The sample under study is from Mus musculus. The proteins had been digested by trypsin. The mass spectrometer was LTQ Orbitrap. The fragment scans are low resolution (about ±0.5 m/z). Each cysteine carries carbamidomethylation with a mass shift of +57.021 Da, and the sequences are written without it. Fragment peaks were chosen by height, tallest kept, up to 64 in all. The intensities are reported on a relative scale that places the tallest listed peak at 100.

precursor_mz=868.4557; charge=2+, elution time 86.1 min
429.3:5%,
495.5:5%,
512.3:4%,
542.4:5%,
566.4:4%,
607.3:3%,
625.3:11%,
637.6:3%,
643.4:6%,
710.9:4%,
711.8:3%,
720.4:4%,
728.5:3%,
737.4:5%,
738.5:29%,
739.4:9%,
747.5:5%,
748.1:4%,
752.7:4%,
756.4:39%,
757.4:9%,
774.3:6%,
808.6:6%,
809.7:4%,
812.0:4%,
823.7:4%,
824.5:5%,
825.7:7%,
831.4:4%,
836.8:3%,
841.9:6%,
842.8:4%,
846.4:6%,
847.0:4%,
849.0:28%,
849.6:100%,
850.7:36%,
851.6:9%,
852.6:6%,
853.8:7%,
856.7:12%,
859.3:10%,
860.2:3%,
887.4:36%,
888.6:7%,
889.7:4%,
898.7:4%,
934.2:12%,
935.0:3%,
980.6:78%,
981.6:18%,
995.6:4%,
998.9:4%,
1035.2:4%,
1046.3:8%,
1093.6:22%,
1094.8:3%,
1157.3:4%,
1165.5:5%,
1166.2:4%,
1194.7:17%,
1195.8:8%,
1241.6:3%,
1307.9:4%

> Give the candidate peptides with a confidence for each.
LEWLTLMPDAANLDK[+6.0201] (prob. 99%)

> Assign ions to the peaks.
[(495.5, "y(4)"), (566.4, "y(5)"), (637.6, "y(6)"), (849.6, "y(8)"), (980.6, "y(9)"), (1093.6, "y(10)"), (1194.7, "y(11)"), (1307.9, "y(12)"), (429.3, "b(3)"), (542.4, "b(4)"), (643.4, "b(5)"), (756.4, "b(6)"), (887.4, "b(7)"), (1241.6, "b(11)"), (831.4, "y(8)-H2O"), (625.3, "b(5)-H2O"), (738.5, "b(6)-H2O"), (728.5, "a(6)"), (859.3, "parent-H2O++"), (739.4, "b(6)-H2O M+1"), (757.4, "b(6) M+1"), (850.7, "y(8) M+1"), (888.6, "b(7) M+1"), (981.6, "y(9) M+1"), (1094.8, "y(10) M+1"), (1195.8, "y(11) M+1")]

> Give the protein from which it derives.
Extended synaptotagmin-2 (Esyt2, Q3TZZ7), residues 427 to 441.